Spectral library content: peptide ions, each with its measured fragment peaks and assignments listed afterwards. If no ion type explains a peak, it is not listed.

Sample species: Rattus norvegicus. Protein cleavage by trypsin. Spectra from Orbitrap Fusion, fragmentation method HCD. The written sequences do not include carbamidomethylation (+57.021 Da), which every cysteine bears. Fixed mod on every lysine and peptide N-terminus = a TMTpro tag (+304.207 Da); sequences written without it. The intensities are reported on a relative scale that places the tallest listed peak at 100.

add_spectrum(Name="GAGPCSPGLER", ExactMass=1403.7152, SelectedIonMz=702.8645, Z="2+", peakList=[(158.092, 14, "y1-NH3"), (175.119, 100, "y1"), (268.165, 8, "int. PGL"), (287.135, 15, "y2-NH3"), (305.214, 29, "intact tag"), (362.236, 41, "b1"), (397.208, 18, "int. PGLE"), (405.278, 13, "a2"), (433.273, 37, "b2"), (457.242, 7, "y4-NH3"), (490.294, 45, "b3"), (554.293, 40, "y5-NH3"), (571.319, 56, "y5"), (641.323, 8, "y6-NH3"), (658.352, 13, "y6"), (693.859, 9, "precursor-H2O²⁺"), (719.384, 8, "a5"), (747.378, 22, "b5"), (806.414, 25, "a6"), (816.401, 7, "b6-H2O"), (834.409, 39, "b6"), (915.435, 24, "y8"), (955.431, 7, "y9-NH3"), (972.454, 26, "y9"), (988.482, 19, "b8"), (1043.493, 19, "y10"), (1073.567, 8, "a9"), (1101.570, 8, "b9")])
Estimated probability: 0.99

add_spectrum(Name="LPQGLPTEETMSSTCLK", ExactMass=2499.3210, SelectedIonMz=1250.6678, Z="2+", peakList=[(226.118, 5, "int. PQ"), (283.140, 11, "int. PQG"), (305.214, 33, "intact tag"), (390.303, 34, "a1"), (396.224, 8, "int. PQGL"), (418.298, 100, "b1"), (451.319, 27, "y1"), (457.193, 4, "int. PTEE"), (515.349, 3, "b2"), (564.405, 5, "y2"), (643.408, 8, "b3"), (700.430, 10, "b4"), (724.433, 5, "y3"), (785.519, 10, "a5"), (813.513, 15, "b5"), (825.481, 3, "y4"), (912.511, 6, "y5"), (999.546, 6, "y6"), (1130.587, 5, "y7"), (1687.828, 4, "y12"), (1688.822, 6, "y12 13C")])
Estimated probability: 0.99

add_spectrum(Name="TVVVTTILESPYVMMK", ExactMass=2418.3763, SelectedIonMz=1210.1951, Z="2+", peakList=[(233.128, 5, "int. PY-CO"), (243.133, 4, "int. LE"), (261.123, 10, "int. PY"), (305.214, 21, "intact tag"), (348.155, 6, "int. SPY"), (360.191, 11, "int. PYV"), (378.267, 10, "a1"), (406.261, 63, "b1"), (447.223, 4, "int. SPYV"), (451.319, 56, "y1"), (477.335, 13, "a2"), (487.320, 12, "b2-H2O"), (505.330, 77, "b2"), (576.403, 14, "a3"), (582.359, 37, "y2"), (604.398, 100, "b3"), (675.471, 8, "a4"), (703.466, 71, "b4"), (713.400, 42, "y3"), (786.504, 8, "b5-H2O"), (804.514, 26, "b5"), (812.468, 13, "y4"), (887.551, 31, "b6-H2O"), (905.562, 22, "b6"), (1000.634, 18, "b7-H2O"), (1018.645, 10, "b7"), (1072.583, 25, "y6"), (1073.588, 26, "y6 13C"), (1131.731, 11, "b8"), (1159.615, 10, "y7"), (1160.619, 13, "y7 13C"), (1260.771, 9, "b9"), (1288.659, 5, "y8"), (1289.656, 5, "y8 13C"), (1347.802, 5, "b10"), (1348.808, 6, "b10 13C"), (1401.743, 4, "y9")])
Estimated probability: 0.99

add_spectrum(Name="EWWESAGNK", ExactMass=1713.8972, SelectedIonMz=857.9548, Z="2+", peakList=[(159.092, 69, "Imm-W"), (305.214, 55, "intact tag"), (406.262, 36, "a1"), (433.308, 9, "y1-H2O"), (434.257, 100, "b1"), (451.320, 49, "y1"), (565.363, 17, "y2"), (592.342, 18, "a2"), (620.336, 39, "b2"), (622.384, 36, "y3"), (693.421, 21, "y4"), (763.427, 12, "y5-NH3"), (778.421, 18, "a3"), (780.453, 38, "y5"), (806.415, 27, "b3"), (907.462, 11, "a4"), (909.495, 16, "y6"), (935.458, 34, "b4"), (1004.482, 9, "b5-H2O"), (1022.487, 14, "b5"), (1075.518, 8, "b6-H2O"), (1095.575, 19, "y7"), (1150.540, 8, "b7"), (1281.653, 17, "y8")])
Estimated probability: 0.99

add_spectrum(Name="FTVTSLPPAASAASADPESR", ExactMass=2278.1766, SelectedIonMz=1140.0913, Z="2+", peakList=[(120.081, 4, "Imm-F"), (158.092, 2, "y1-NH3"), (175.119, 5, "y1"), (199.108, 2, "int. PE-CO"), (227.103, 2, "int. PE"), (245.124, 1, "y2-NH3"), (262.151, 24, "y2"), (266.150, 2, "int. PPA"), (305.214, 9, "intact tag"), (337.187, 3, "int. PPAA"), (424.219, 2, "int. PPAAS"), (424.288, 7, "a1"), (452.283, 23, "b1"), (470.235, 3, "y4-H2O"), (471.219, 6, "y4-NH3"), (488.246, 100, "y4"), (495.256, 1, "int. PPAASA"), (535.320, 2, "b2-H2O"), (553.330, 16, "b2"), (586.246, 2, "y5-NH3"), (624.404, 4, "a3"), (634.388, 2, "b3-H2O"), (652.399, 14, "b3"), (735.437, 2, "b4-H2O"), (753.447, 11, "b4"), (812.483, 2, "a5"), (822.468, 14, "b5-H2O"), (832.380, 1, "y8"), (840.478, 16, "b5"), (925.567, 5, "a6"), (935.551, 10, "b6-H2O"), (953.561, 9, "b6"), (1229.575, 2, "y13"), (1230.578, 3, "y13 13C"), (1326.627, 17, "y14"), (1327.630, 25, "y14 13C")])
Estimated probability: 0.99

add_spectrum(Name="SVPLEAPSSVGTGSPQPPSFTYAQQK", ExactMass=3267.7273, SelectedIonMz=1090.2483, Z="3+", peakList=[(167.081, 5, "int. PS-H2O"), (185.092, 6, "int. PS"), (226.118, 27, "int. PQ"), (282.144, 7, "int. PPS"), (305.214, 9, "intact tag"), (340.186, 7, "int. PLE"), (392.246, 31, "b1"), (411.223, 6, "int. PLEA"), (429.213, 8, "int. PPSF"), (451.319, 29, "y1"), (463.319, 12, "a2"), (473.304, 13, "b2-H2O"), (491.314, 85, "b2"), (530.261, 7, "int. PPSFT"), (562.351, 6, "y2-NH3"), (579.378, 18, "y2"), (673.456, 6, "a4"), (687.372, 7, "y9²⁺"), (690.409, 6, "y3-NH3"), (693.324, 4, "int. PPSFTY"), (701.451, 20, "b4"), (707.436, 19, "y3"), (726.892, 4, "y10-H2O²⁺"), (727.389, 5, "y10-NH3²⁺"), (735.898, 100, "y10²⁺"), (778.473, 24, "y4"), (802.498, 6, "a5"), (830.493, 50, "b5"), (873.536, 5, "a6"), (901.530, 82, "b6"), (941.536, 16, "y5"), (1042.583, 10, "y6"), (1085.615, 4, "b8"), (1086.617, 4, "b8 13C"), (1154.634, 5, "b9-H2O"), (1172.646, 7, "b9"), (1189.651, 6, "y7"), (1271.713, 5, "b10"), (1276.684, 5, "y8"), (1373.736, 8, "y9"), (1470.788, 29, "y10")])
Estimated probability: 0.99